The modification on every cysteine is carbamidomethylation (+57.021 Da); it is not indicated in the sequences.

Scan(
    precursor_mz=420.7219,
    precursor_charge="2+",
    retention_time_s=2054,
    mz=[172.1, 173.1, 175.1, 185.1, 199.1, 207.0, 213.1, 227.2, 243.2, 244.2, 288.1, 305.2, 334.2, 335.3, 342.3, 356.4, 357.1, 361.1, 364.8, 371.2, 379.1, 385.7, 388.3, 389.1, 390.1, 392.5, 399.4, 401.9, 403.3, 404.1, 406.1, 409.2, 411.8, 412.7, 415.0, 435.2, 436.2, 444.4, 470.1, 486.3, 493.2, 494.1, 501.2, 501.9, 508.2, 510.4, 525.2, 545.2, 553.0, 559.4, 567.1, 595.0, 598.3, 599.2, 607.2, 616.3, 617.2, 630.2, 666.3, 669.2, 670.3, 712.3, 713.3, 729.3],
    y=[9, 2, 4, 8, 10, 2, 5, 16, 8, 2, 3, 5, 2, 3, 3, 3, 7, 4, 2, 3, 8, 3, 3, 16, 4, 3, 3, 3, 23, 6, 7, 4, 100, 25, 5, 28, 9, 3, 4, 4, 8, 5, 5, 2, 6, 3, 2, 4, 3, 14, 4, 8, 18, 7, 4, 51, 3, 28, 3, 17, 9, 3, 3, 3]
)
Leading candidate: GNAYFLR (confidence 0.85); GNAYFIR (confidence 0.15)
I/L variants: identical fragment masses.
Modified residues: none | Chemical formula: C39H57N11O10 | Mass error: +0.3 ppm | Intensity explained: 42% | Backbone bonds with an ion: 5 of 6
Interpreted peaks for the leading candidate: p-18(2+) (411.8), y3 (435.2), y4 (598.3), y5 (669.2), b4-17 (389.1), b2 (172.1), y3 M+1 (436.2), y5 M+1 (670.3), b3 (243.2), b4 (406.1), y4 M+1 (599.2), y1 (175.1), b4-17 M+1 (390.1), b6 (666.3), y2 (288.1)

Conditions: Digestion: trypsin. Fragmentation technique: CID. Low-resolution MS/MS; allow 0.5 m/z on fragment masses.